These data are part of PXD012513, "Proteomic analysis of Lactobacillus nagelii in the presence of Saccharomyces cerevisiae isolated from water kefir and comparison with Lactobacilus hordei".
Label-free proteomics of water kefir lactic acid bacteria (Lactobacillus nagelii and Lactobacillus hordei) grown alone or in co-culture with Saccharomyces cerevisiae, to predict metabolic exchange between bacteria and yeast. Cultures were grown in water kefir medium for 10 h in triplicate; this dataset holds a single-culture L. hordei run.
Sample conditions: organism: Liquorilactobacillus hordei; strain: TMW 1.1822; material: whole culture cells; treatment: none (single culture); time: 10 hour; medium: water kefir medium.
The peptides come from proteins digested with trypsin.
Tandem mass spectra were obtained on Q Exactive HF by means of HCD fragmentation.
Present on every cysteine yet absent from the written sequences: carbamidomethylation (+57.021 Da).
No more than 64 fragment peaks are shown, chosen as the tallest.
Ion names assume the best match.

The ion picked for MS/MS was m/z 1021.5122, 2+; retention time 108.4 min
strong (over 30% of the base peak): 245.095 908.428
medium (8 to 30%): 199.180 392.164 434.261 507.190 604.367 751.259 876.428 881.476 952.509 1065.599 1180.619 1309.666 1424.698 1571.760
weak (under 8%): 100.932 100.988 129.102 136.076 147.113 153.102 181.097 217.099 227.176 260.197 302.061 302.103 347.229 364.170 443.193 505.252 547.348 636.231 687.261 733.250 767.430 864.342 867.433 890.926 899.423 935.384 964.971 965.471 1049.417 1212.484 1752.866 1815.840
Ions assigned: {"y(1) +K": 147.113, "y(2) +L": 260.197, "y(3) +S": 347.229, "y(4) +S": 434.261, "y(5) +I": 547.348, "y(6) +G": 604.367, "y(7) +Y": 767.430, "y(8) +N": 881.476, "y(9) +A": 952.509, "y(10) +L": 1065.599, "y(11) +D": 1180.619, "y(12) +E": 1309.666, "y(13) +D": 1424.698, "y(14) +F": 1571.760, "y(16) +PM[Oxidation]": 1815.840, "y(16)++": 908.428, "y(17)++ +L": 964.971, "b(2) +LL": 227.176, "y(1)-H2O": 129.102, "y(16)-CH4SO++": 876.428, "y(16)-H2O++": 899.423, "a(2)": 199.180, "internal PM[Oxidation]-CO": 217.099, "internal PM[Oxidation]": 245.095, "internal PM[Oxidation]F": 392.164, "internal LPM[Oxidation]F": 505.252, "internal PM[Oxidation]FD": 507.190, "internal PM[Oxidation]FDE": 636.231, "internal PM[Oxidation]FDED": 751.259, "immonium Y": 136.076, "y(17)++ iso1": 965.471}
Peptide: LLPM[Oxidation]FDEDLANYGISSLK
Match confidence: 0.99
Mods: oxidation on M4
Molecular formula: C92H144N20O30S
Theoretical neutral mass: 2041.0078 Da
Share of listed intensity explained: 89%
Backbone bonds with an ion: 16 of 17
Organism: Liquorilactobacillus hordei
Observed mass: 2041.010 Da